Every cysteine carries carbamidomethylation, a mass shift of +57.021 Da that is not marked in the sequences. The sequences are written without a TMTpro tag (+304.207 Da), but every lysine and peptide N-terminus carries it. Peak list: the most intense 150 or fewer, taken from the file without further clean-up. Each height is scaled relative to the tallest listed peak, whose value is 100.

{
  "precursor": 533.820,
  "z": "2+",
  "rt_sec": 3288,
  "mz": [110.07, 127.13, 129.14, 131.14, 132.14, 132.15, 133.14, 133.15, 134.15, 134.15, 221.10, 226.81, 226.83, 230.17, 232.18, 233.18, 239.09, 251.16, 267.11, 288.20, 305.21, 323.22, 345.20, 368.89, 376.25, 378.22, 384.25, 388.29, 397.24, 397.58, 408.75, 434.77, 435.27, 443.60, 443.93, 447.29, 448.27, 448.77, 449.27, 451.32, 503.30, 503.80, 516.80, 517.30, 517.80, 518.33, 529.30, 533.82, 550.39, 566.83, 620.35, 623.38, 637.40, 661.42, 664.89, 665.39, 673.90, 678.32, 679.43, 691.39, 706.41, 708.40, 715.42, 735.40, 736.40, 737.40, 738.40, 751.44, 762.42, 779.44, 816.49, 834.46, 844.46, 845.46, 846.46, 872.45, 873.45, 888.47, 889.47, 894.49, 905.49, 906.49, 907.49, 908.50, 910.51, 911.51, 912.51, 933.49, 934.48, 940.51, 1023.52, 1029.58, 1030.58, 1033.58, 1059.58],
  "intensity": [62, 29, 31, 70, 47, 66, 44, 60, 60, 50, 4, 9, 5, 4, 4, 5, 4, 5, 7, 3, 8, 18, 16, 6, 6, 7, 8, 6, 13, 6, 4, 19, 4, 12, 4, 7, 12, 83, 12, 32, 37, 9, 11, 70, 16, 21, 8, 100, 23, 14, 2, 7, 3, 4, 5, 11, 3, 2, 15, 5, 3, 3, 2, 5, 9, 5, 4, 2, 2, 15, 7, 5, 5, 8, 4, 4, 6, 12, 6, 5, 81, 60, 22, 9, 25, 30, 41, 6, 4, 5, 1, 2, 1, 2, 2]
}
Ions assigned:
| m/z | ion |
|---|---|
| 288.20 | y2 |
| 620.35 | y5 |
| 691.39 | y6 |
| 376.25 | b1 |
| 447.29 | b2 |
| 518.33 | b3 |
| 665.39 | b4 |
| 779.44 | b5 |
| 637.40 | a4 |
| 751.44 | a5 |
| 533.82 | precursor^2 |
| 305.21 | tag ion |
| 127.13 | reporter |
| 129.14 | reporter |
| 131.14 | reporter |
| 132.14 | reporter |
| 132.15 | reporter |
| 133.14 | reporter |
| 133.15 | reporter |
| 134.15 | reporter |
| 134.15 | reporter |
Best hit: AAAFNIR - 90%
Mods: only the fixed ones | Formula: C42[13C]7H80N12[15N]2O12 | Intensity explained: 40% | Cleavages seen: 5 of 6 | From protein: 2-oxoisovalerate dehydrogenase subunit alpha (Bd0972, Q6MP90) | Position in protein: 249-255 | Organism: Bdellovibrio bacteriovorus | Precursor neutral mass: 1065.625 Da | Residues whose order the peaks leave open: I6-R7

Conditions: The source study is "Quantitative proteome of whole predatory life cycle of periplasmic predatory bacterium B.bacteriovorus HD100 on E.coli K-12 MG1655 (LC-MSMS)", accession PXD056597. The biological material was derived from Bdellovibrio bacteriovorus HD100. The sample: strain: HD100 and K-12 MG1655; material: cell pellet; genotype: wild type; medium: Ca/HEPES buffer. Proteolytic enzyme: trypsin. Tandem mass spectra were obtained on Orbitrap Fusion Lumos.